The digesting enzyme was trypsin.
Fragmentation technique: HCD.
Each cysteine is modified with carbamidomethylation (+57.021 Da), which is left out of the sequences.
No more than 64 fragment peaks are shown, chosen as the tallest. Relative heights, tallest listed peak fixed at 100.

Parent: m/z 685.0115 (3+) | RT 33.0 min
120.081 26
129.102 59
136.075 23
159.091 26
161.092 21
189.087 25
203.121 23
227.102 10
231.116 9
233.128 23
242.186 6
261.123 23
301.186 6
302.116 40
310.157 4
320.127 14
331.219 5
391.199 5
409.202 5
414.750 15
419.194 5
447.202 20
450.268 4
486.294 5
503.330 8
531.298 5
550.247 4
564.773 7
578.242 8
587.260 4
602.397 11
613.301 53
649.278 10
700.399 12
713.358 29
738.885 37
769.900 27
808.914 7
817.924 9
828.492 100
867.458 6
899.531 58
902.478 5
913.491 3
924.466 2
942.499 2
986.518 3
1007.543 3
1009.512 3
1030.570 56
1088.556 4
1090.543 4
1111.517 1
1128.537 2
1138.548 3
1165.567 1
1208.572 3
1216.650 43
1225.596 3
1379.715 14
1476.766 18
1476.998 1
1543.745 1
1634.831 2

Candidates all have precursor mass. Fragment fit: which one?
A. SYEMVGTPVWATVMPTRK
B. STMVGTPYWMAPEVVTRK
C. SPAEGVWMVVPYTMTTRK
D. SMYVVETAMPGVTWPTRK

B, which is STMVGTPYWMAPEVVTRK. The matched b and y ions number 0 for A, 17 for B, 0 for C and 0 for D.

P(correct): 99%
Peak assignments: 129.10 [y1-H2O]; 136.08 [immonium Y]; 159.09 [immonium W]; 161.09 [a2]; 189.09 [b2]; 203.12 [MV-CO internal]; 227.10 [PE internal]; 231.12 [MV internal]; 233.13 [PY-CO internal]; 261.12 [PY internal]; 302.12 [b3-H2O]; 320.13 [b3]; 391.20 [a4]; 414.75 [y7++]; 419.19 [b4]; 447.20 [PYW internal]; 450.27 [y8++]; 503.33 [y4]; 578.24 [PYWM internal]; 602.40 [y5]; 649.28 [PYWMA internal]; 738.89 [y12++]; 808.91 [y14-H2O++]; 817.92 [y14++]; 828.49 [y7]; 867.46 [y15++]; 899.53 [y8]; 924.47 [y16-NH3++]; 1030.57 [y9]; 1216.65 [y10]; 1379.72 [y11]; 1476.77 [y12]; 1634.83 [y14]